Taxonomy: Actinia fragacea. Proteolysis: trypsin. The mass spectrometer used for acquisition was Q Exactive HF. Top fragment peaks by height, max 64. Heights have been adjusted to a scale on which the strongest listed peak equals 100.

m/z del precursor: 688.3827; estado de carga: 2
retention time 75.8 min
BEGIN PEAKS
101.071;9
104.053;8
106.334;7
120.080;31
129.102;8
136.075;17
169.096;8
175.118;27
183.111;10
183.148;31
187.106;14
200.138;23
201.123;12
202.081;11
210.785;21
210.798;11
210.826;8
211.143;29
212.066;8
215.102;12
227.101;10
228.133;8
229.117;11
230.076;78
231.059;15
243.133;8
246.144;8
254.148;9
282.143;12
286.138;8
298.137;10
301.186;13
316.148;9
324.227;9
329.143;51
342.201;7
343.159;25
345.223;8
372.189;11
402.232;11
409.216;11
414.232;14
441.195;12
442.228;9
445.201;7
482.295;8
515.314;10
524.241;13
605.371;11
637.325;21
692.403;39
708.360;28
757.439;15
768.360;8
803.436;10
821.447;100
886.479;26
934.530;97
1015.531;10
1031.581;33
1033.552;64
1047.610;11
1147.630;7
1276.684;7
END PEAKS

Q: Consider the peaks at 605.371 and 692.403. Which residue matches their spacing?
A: For a gap of 87.032, the match is serine (S), with residue mass 87.032.

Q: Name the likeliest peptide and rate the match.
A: VDNLLESFLGIR, probability 99%

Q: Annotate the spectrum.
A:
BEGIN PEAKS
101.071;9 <?>
104.053;8 <?>
106.334;7 <?>
120.080;31 <immonium F>
129.102;8 <?>
136.075;17 <?>
169.096;8 <?>
175.118;27 <y1>
183.111;10 <?>
183.148;31 <?>
187.106;14 <a2>
200.138;23 <?>
201.123;12 <?>
202.081;11 <?>
210.785;21 <?>
210.798;11 <?>
210.826;8 <?>
211.143;29 <?>
212.066;8 <?>
215.102;12 <b2>
227.101;10 <?>
228.133;8 <?>
229.117;11 <?>
230.076;78 <?>
231.059;15 <?>
243.133;8 <?>
246.144;8 <?>
254.148;9 <?>
282.143;12 <?>
286.138;8 <?>
298.137;10 <?>
301.186;13 <?>
316.148;9 <?>
324.227;9 <?>
329.143;51 <b3>
342.201;7 <?>
343.159;25 <DNL internal>
345.223;8 <y3>
372.189;11 <?>
402.232;11 <?>
409.216;11 <?>
414.232;14 <a4>
441.195;12 <?>
442.228;9 <b4>
445.201;7 <?>
482.295;8 <?>
515.314;10 <?>
524.241;13 <?>
605.371;11 <y5>
637.325;21 <?>
692.403;39 <y6>
708.360;28 <?>
757.439;15 <?>
768.360;8 <?>
803.436;10 <y7-H2O>
821.447;100 <y7>
886.479;26 <?>
934.530;97 <y8>
1015.531;10 <?>
1031.581;33 <?>
1033.552;64 <?>
1047.610;11 <y9>
1147.630;7 <?>
1276.684;7 <y11>
END PEAKS